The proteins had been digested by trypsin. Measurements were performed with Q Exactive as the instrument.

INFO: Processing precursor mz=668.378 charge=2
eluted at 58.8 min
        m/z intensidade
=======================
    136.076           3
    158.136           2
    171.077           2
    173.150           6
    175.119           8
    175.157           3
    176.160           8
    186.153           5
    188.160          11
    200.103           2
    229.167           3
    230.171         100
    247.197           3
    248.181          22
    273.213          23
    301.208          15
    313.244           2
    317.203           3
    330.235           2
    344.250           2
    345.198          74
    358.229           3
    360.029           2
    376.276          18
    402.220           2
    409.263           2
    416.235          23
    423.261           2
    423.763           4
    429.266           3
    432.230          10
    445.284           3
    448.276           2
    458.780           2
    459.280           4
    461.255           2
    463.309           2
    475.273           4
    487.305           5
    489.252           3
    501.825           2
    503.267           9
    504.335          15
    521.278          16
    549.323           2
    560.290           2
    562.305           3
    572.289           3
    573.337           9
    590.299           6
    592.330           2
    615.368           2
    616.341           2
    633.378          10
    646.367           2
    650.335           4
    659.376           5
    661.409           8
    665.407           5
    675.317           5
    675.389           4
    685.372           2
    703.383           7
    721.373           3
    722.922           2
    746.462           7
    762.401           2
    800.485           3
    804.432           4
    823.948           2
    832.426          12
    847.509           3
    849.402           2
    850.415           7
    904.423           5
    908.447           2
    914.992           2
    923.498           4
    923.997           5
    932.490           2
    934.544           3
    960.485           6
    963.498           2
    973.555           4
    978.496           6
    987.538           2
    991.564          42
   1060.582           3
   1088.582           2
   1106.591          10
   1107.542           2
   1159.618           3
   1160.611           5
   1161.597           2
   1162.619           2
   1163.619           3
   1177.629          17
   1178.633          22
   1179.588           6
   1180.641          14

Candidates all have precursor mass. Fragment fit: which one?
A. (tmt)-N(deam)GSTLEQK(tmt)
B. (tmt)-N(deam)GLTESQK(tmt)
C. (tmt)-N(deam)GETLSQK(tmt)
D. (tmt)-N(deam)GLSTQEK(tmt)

(tmt)-N(deam)GSTLEQK(tmt), labeled A.

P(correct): 0.99
Fragment matches:
230.171 intact tag
317.203 a1
345.198 b1
376.276 y1
402.220 b2
461.255 a3
487.305 y2-NH3
489.252 b3
504.335 y2
562.305 a4
572.289 b4-H2O
590.299 b4
615.368 y3-H2O
633.378 y3
659.376 precursor-H2O++
675.389 a5
685.372 b5-H2O
703.383 b5
746.462 y4
804.432 a6
832.426 b6
847.509 y5
932.490 a7
934.544 y6
960.485 b7
973.555 y7-H2O
991.564 y7